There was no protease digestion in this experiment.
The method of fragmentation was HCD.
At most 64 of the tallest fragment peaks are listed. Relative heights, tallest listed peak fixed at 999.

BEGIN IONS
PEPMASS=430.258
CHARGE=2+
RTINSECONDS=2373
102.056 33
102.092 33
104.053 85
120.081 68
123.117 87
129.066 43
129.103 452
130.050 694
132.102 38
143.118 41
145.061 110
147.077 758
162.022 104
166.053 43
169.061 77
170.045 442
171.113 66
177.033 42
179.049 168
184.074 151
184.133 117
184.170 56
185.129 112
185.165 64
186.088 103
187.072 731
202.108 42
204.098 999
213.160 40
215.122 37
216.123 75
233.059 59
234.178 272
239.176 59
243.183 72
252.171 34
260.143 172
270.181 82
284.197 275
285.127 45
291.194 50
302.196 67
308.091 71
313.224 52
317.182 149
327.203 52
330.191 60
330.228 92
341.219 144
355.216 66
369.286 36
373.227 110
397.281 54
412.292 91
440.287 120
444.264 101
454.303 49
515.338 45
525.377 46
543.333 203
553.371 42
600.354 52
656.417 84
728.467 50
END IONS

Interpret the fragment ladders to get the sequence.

Taking the precursor at m/z 430.258 with its charge of 2+, we get a neutral mass of 858.501 Da.

The y series is read from the C-terminus and starts from water plus a proton (19.018):
y1 147.077: +128.059 = Q
y2 204.098: +57.021 = G
y3 317.182: +113.084 = L/I
y(n) 728.467: +411.285 = an unassigned stretch
Final y -> MH+: 131.04 = M

b series, N-terminal residue first, counted from a proton (1.007):
b2 260.143: +259.136 = possibly K + M (order not shown)
b3 373.227: +113.084 = L/I
b4 444.264: +71.037 = A
b5 543.333: +99.069 = V
b6 656.417: +113.084 = L/I
Gap between the last b ion and the whole peptide (MH+, less water): 185.08 = possibly A + N, or G + Q (order not shown)

Between the cleavages of b 260.143 and y 728.467, by the precursor mass: 128.09 = K

Assigned peptide MKIAVIGQ, theoretical mass 858.500 Da. The steps do not tell L from I, so the letters chosen there are not shown by the ladders.

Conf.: 0.99
Assigned peaks: immonium M 104.053; y1-H2O 129.066; y1-NH3 130.050; int(AV-CO) 143.118; y1 147.077; int(AV) 171.113; int(IA) 185.129; int(VI-CO) 185.165; y2-H2O 186.088; y2-NH3 187.072; y2 204.098; int(VI) 213.160; b2 260.143; int(VIG) 270.181; int(IAV) 284.197; int(KIA) 313.224; y3 317.182; int(AVIG) 341.219; b3-H2O 355.216; b3 373.227; int(IAVI) 397.281; int(KIAV) 412.292; b4 444.264; a5 515.338; b5 543.333; b6 656.417; y7 728.467